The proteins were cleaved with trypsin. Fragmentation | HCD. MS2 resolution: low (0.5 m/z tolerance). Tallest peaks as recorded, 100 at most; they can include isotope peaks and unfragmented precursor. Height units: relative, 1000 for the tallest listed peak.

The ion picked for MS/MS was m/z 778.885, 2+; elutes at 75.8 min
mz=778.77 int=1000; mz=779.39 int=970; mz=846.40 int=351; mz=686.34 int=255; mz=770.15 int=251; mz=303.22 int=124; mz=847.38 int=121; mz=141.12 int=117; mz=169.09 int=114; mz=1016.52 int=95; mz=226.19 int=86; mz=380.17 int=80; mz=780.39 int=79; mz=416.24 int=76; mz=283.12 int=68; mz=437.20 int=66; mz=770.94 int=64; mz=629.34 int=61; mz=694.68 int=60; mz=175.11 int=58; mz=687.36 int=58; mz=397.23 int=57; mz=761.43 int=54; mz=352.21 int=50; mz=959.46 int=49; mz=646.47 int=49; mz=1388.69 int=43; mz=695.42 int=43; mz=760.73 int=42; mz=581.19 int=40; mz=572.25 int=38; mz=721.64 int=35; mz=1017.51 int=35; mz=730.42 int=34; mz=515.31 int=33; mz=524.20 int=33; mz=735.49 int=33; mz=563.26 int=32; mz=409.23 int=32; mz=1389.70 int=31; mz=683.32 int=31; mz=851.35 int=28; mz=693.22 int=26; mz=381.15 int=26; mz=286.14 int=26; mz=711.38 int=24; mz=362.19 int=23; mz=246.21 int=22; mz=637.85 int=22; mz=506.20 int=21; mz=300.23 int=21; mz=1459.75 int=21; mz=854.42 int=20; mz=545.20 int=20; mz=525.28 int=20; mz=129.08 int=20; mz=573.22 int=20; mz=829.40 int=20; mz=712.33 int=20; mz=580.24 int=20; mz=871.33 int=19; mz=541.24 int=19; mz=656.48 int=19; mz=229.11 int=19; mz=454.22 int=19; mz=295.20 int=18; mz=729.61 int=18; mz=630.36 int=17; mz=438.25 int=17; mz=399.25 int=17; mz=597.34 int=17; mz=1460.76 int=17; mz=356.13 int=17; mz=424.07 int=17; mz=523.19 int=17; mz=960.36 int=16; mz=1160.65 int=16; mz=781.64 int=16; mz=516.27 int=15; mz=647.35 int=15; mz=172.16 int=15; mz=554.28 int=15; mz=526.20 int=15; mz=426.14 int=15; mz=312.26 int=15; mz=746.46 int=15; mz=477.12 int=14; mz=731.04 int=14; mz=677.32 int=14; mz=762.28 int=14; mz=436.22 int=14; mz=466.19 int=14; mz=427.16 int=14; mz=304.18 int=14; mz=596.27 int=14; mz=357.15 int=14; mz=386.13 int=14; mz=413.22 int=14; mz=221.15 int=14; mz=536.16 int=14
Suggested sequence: PAGGNGSGLC[Carbamidomethyl]GGGVLGAR - 99%
Chemical formula: C62H105N23O22S | Calculated monoisotopic mass: 1555.7525 Da | Intensity explained: 49% | Bond coverage: 17 of 17 | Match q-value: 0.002 | Measured neutral mass: 1555.755 Da | Order not shown by the fragments: none
Fragment matches: 175.11: y1, 246.21: y2, 303.22: y3, 416.24: y4, 515.31: y5, 572.25: y6, 629.34: y7, 686.34: y8, 846.40: y9, 959.46: y10, 1016.52: y11, 1160.65: y13, 637.85: y14(2+), 1388.69: y16, 694.68: y16(2+), 1459.75: y17, 730.42: y17(2+), 169.09: b2, 226.19: b3, 283.12: b4, 397.23: b5, 454.22: b6, 541.24: b7, 711.38: b9, 871.33: b10, 229.11: y2-NH3, 286.14: y3-NH3, 399.25: y4-NH3, 554.28: y6-H2O, 829.40: y9-NH3, 380.17: b5-NH3, 436.22: b6-H2O, 437.20: b6-NH3, 523.19: b7-H2O, 524.20: b7-NH3, 580.24: b8-H2O, 581.19: b8-NH3, 693.22: b9-H2O, 854.42: b10-NH3, 141.12: a2, 426.14: a6, 683.32: a9, 770.15: precursor-H2O(2+), 381.15: b5-NH3 isotope, 438.25: b6-NH3 isotope, 516.27: y5 isotope, 630.36: y7 isotope, 687.36: y8 isotope, 847.38: y9 isotope, 960.36: y10 isotope, 1017.51: y11 isotope, 1389.70: y16 isotope, 1460.76: y17 isotope